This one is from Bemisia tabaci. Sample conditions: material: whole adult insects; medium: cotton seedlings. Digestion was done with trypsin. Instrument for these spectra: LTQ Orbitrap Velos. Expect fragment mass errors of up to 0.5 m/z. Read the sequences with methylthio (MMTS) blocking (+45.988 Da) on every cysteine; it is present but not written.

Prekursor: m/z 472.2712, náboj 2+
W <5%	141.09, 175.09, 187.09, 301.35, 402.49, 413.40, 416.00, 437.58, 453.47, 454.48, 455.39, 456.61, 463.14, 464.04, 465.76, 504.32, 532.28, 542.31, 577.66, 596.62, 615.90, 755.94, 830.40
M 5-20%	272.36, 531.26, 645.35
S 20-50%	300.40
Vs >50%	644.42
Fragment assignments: 402.49: y3, 531.26: y4, 644.42: y5, 830.40: y6, 416.00: y6²⁺, 300.40: b2, 413.40: b3, 272.36: a2, 532.28: y4 M+1, 645.35: y5 M+1
Assignment: LWLENLR, high
Mass error: -0.9 ppm | Intensity explained: 85% | Cleavages seen: 4 of 6 | Measured neutral mass: 942.528 Da | Order taken from the database: N5-R7